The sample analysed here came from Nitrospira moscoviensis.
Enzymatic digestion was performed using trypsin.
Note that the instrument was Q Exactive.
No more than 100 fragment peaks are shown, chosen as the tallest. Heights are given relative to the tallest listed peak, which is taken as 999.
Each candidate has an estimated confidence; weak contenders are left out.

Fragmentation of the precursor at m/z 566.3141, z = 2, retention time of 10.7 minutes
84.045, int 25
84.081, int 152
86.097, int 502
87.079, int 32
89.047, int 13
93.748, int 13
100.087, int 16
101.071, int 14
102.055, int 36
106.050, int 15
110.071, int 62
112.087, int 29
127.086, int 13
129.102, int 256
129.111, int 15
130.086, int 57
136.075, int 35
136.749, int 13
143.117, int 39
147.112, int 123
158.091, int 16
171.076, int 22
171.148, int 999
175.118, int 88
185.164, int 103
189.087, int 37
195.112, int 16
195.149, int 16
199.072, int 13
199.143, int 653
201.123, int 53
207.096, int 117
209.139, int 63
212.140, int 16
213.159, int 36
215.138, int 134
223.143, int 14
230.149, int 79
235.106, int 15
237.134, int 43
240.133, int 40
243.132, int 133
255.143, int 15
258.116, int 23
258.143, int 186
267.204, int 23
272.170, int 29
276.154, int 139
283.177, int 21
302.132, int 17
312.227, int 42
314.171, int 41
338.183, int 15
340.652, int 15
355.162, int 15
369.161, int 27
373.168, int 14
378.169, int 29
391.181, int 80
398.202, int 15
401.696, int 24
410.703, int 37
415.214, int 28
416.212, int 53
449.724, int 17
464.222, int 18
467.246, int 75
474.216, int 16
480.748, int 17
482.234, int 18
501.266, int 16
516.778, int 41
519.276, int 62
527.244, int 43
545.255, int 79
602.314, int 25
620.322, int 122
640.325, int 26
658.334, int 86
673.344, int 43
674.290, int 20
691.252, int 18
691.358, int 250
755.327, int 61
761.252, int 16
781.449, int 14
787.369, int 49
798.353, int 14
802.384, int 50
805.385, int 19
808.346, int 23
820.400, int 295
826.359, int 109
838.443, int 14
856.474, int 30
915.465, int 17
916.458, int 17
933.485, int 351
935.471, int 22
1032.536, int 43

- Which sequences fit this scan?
  VVIEATKDEK, 0.99

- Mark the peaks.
  - 84.045: Imm-E-H2O
- 84.081: Imm-K-NH3
- 86.097: Imm-L/I
- 102.055: Imm-E
- 129.102: y1-H2O
- 130.086: y1-NH3
- 147.112: y1
- 171.148: a2
- 185.164: internal VI-CO
- 199.143: b2
- 212.140: internal TK-H2O
- 213.159: internal VI
- 215.138: internal IE-CO
- 230.149: internal TK
- 243.132: internal IE
- 258.143: y2-H2O
- 276.154: y2
- 302.132: internal EAT
- 312.227: b3
- 314.171: internal IEA
- 373.168: y3-H2O
- 391.181: y3
- 401.696: y7-H2O 2+
- 410.703: y7 2+
- 415.214: internal IEAT
- 416.212: internal ATKD
- 467.246: y8 2+
- 474.216: internal TKDE
- 501.266: y4-H2O
- 516.778: y9 2+
- 519.276: y4
- 602.314: y5-H2O
- 620.322: y5
- 673.344: y6-H2O
- 691.358: y6
- 802.384: y7-H2O
- 820.400: y7
- 856.474: b8
- 915.465: y8-H2O
- 916.458: y8-NH3
- 933.485: y8

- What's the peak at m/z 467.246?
  The peak at m/z 467.246 comes from y8 2+, that is, the last 8 residues (IEATKDEK), charge 2+.

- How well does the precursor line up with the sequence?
  Taking 566.3164 as the calculated m/z, the error equals -4.1 ppm.

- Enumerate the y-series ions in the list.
  y1, y2, y3, y4, y5, y6, y7, y8 and y9.

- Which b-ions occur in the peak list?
  b2, b3 and b8.